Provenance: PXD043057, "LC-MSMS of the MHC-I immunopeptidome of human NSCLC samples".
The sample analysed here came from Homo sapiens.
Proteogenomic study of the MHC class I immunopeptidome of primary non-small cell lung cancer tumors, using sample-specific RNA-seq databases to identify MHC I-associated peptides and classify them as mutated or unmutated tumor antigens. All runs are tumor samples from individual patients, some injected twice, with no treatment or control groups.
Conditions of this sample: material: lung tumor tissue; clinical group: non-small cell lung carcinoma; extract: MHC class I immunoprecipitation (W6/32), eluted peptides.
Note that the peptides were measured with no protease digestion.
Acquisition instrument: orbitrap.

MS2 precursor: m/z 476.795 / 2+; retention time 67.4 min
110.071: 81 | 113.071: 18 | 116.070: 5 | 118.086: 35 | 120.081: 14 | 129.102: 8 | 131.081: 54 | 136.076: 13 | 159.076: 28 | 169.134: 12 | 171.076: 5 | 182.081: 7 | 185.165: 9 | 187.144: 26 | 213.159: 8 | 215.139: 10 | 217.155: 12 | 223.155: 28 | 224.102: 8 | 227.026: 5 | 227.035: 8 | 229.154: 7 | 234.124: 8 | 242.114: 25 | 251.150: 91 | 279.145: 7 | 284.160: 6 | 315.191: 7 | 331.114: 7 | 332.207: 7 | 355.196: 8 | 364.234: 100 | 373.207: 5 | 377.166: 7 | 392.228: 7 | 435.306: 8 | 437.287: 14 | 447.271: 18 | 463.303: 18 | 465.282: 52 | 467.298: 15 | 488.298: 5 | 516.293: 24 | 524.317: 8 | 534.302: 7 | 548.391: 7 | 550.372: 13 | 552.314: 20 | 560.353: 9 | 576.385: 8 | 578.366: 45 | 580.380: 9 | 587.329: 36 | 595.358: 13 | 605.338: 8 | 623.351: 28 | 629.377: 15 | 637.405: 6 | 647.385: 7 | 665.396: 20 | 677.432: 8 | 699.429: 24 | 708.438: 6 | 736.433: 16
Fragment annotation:
110.071 → imm(H)
118.086 → y1
131.081 → a2
159.076 → b2
217.155 → y2
242.114 → b3-H2O
355.196 → b4-H2O
364.234 → internal-ILH
373.207 → b4
463.303 → internal-LHLV
465.282 → internal-TILH
467.298 → y4
580.380 → y5
595.358 → a6
605.338 → b6-H2O
623.351 → b6
708.438 → a7
736.433 → b7
What it could be:
#1 ASTILHLVV (prob. 99%)
Chemical formula: C44H77N11O12
Calculated monoisotopic mass: 951.5753 Da
Share of listed intensity explained: 44%
Bonds covered: 6 of 8
Protein's organism: Homo sapiens
Order taken from the database: A1-S2, T3-I4